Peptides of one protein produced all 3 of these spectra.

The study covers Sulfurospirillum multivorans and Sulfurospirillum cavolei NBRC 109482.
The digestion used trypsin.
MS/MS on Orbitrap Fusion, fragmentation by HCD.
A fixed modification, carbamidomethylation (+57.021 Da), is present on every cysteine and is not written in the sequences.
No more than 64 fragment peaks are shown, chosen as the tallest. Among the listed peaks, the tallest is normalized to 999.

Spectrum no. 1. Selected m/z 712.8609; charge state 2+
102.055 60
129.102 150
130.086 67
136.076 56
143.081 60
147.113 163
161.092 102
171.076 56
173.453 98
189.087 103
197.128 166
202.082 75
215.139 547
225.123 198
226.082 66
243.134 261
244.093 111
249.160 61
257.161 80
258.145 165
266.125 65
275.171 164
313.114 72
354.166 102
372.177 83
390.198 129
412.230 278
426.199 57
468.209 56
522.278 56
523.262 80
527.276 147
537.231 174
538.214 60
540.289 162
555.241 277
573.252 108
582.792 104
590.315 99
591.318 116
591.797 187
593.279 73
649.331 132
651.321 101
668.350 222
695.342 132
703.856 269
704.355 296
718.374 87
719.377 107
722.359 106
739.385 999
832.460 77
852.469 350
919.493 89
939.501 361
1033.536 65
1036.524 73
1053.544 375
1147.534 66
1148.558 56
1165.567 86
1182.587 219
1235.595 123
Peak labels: {"147.113": "y_1 +K", "275.171": "y_2 +Q", "412.230": "y_3 +H", "540.289": "y_4 +Q", "668.350": "y_5 +Q", "739.385": "y_6 +A", "852.469": "y_7 +I", "939.501": "y_8 +S", "1053.544": "y_9 +N", "527.276": "y_9 2+", "1182.587": "y_10 +E", "591.797": "y_10 2+", "243.134": "b_2 +EL", "372.177": "b_3 +E", "573.252": "b_5 +NS", "129.102": "y_1-H2O", "130.086": "y_1-NH3", "257.161": "y_2-H2O", "258.145": "y_2-NH3", "522.278": "y_4-H2O", "523.262": "y_4-NH3", "651.321": "y_5-NH3", "722.359": "y_6-NH3", "1036.524": "y_9-NH3", "1165.567": "y_10-NH3", "582.792": "y_10-H2O 2+", "225.123": "b_2-H2O", "354.166": "b_3-H2O", "468.209": "b_4-H2O", "555.241": "b_5-H2O", "102.055": "a_1", "215.139": "a_2", "703.856": "parent-H2O 2+", "202.082": "internal NS", "226.082": "internal EN-H2O", "244.093": "internal EN", "266.125": "internal QH", "704.355": "parent-H2O 2+ M+1"}
Best hit: ELENSIAQQHQK 99%

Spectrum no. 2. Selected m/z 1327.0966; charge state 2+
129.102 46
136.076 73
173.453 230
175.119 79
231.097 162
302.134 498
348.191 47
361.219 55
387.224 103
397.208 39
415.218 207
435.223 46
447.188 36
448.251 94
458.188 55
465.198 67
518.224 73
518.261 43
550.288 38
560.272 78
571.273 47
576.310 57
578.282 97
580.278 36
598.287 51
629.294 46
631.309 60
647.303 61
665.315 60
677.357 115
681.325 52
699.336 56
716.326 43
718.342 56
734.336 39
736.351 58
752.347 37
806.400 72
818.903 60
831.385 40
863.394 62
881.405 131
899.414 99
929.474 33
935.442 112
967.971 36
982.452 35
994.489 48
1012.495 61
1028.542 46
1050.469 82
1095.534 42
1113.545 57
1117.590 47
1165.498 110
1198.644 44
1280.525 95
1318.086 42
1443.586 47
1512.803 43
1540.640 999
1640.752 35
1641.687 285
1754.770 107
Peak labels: {"175.119": "y_1 +R", "361.219": "y_3 +SV", "448.251": "y_4 +S", "576.310": "y_5 +Q", "677.357": "y_6 +T", "806.400": "y_7 +E", "935.442": "y_8 +E", "1050.469": "y_9 +D", "1165.498": "y_10 +D", "1280.525": "y_11 +D", "1443.586": "y_12 +Y", "1540.640": "y_13 +P", "1641.687": "y_14 +T", "1754.770": "y_15 +L", "231.097": "b_2 +TE", "302.134": "b_3 +A", "415.218": "b_4 +I", "578.282": "b_5 +Y", "665.315": "b_6 +S", "752.347": "b_7 +S", "899.414": "b_8 +F", "1012.495": "b_9 +L", "1113.545": "b_10 +T", "397.208": "b_4-H2O", "560.272": "b_5-H2O", "647.303": "b_6-H2O", "734.336": "b_7-H2O", "881.405": "b_8-H2O", "994.489": "b_9-H2O", "1095.534": "b_10-H2O", "387.224": "a_4", "550.288": "a_5", "1318.086": "parent-H2O 2+", "348.191": "internal AIY", "435.223": "internal AIYS", "136.076": "immonium Y"}
Best hit: TEAIYSSFLTPYDDDEETQSSVR 99%

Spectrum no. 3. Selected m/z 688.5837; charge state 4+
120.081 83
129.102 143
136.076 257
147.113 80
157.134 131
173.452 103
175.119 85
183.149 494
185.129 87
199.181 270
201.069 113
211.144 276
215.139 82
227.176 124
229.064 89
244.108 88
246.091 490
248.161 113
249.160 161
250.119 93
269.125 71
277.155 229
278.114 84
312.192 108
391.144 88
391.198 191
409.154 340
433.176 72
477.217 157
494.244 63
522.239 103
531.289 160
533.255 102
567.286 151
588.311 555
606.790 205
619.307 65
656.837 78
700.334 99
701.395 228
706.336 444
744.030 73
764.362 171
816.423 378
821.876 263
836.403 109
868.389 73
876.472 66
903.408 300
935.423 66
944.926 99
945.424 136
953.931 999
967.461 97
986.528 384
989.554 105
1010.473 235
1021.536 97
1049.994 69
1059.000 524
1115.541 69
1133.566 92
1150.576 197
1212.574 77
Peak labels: {"147.113": "y_1 +K", "248.161": "y_2 +T", "619.307": "y_5 +NQE", "1212.574": "y_10", "606.790": "y_10 2+", "764.362": "y_13 2+ +TVD", "821.876": "y_14 2+ +D", "903.408": "y_15 2+ +Y", "953.931": "y_16 2+ +T", "1010.473": "y_17 2+ +I", "1059.000": "y_18 2+ +P", "706.336": "y_18 3+", "1115.541": "y_19 2+ +L", "744.030": "y_19 3+", "246.091": "b_2 +MN", "409.154": "b_3 +Y", "522.239": "b_4 +L", "129.102": "y_1-H2O", "944.926": "y_16-H2O 2+", "945.424": "y_16-NH3 2+", "1049.994": "y_18-H2O 2+", "229.064": "b_2-NH3", "391.144": "b_3-H2O", "494.244": "a_4", "183.149": "internal LP-CO", "199.181": "internal LL-CO", "211.144": "internal LP", "215.139": "internal IT", "227.176": "internal LL", "249.160": "internal YL-CO", "250.119": "internal NY-CO", "277.155": "internal YL", "278.114": "internal NY", "312.192": "internal PIT", "391.198": "internal NYL", "136.076": "immonium Y"}
Best hit: MNYLLPITYDTVDHANRDNQETK 99%

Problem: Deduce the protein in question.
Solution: Phosphatidylcholine 1-acylhydrolase (SMUL_3235, A0AA86APB9, Sulfurospirillum multivorans).

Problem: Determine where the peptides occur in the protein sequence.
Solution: ELENSIAQQHQK (74-85), TEAIYSSFLTPYDDDEETQSSVR (89-111), MNYLLPITYDTVDHANRDNQETK (125-147).

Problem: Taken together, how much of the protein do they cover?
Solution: Sequence coverage: 58/348 residues, 17%.